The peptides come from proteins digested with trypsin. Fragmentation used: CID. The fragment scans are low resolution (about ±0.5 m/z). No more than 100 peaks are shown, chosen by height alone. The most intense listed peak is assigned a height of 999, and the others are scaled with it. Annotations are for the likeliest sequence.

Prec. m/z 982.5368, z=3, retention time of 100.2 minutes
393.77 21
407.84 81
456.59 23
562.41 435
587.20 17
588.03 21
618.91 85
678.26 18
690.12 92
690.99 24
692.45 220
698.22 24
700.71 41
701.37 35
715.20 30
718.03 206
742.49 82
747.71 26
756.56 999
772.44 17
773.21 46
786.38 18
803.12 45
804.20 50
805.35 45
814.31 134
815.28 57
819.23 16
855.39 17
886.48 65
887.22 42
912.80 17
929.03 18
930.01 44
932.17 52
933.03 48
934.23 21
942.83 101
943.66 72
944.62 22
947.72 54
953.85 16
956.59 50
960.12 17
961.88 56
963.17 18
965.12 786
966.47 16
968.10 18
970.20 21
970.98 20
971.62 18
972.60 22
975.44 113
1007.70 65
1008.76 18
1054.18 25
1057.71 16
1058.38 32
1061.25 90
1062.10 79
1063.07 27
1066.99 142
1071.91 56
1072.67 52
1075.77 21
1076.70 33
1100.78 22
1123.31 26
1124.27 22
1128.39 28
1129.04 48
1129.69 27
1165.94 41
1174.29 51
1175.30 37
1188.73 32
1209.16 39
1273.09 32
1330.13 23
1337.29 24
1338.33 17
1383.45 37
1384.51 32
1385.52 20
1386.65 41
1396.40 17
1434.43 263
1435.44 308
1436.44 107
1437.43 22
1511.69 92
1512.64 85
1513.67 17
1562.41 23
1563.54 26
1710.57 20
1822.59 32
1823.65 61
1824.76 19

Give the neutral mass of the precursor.
Result 2944.589 Da; calc: (m/z − 1.00728) × 3.

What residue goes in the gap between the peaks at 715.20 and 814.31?
The interval measures 99.11 and matches valine (V), residue mass 99.07.

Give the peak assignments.
m/z 690.12: y5
m/z 803.12: y6
m/z 932.17: y7
m/z 1061.25: y8
m/z 1174.29: y9
m/z 1434.43: y11
m/z 718.03: y11++
m/z 1066.99: y17++
m/z 587.20: b1
m/z 715.20: b2
m/z 814.31: b3
m/z 407.84: b3++
m/z 562.41: b6++
m/z 618.91: b7++
m/z 692.45: b8++
m/z 1511.69: b9
m/z 756.56: b9++
m/z 886.48: b11++
m/z 942.83: b12++
m/z 1071.91: b14++
m/z 1128.39: b15++
m/z 698.22: b2-NH3
m/z 690.99: y5 iso1
m/z 815.28: b3 iso1
m/z 1175.30: y9 iso1
m/z 1512.64: b9 iso1

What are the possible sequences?
(tmt)-K(tmt)QVPPDLFQPYIEEIC(cam)QNLR (confidence 0.99)

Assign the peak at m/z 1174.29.
You are looking at y9 at m/z 1174.29, which corresponds to the last 9 residues (IEEICQNLR), charge 1+.

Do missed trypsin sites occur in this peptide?
The peptide has 1, after K1.

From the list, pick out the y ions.
y5, y6, y7, y8, y9, y11 and y17.

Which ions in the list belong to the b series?
b1, b2, b3, b6, b7, b8, b9, b11, b12, b14 and b15.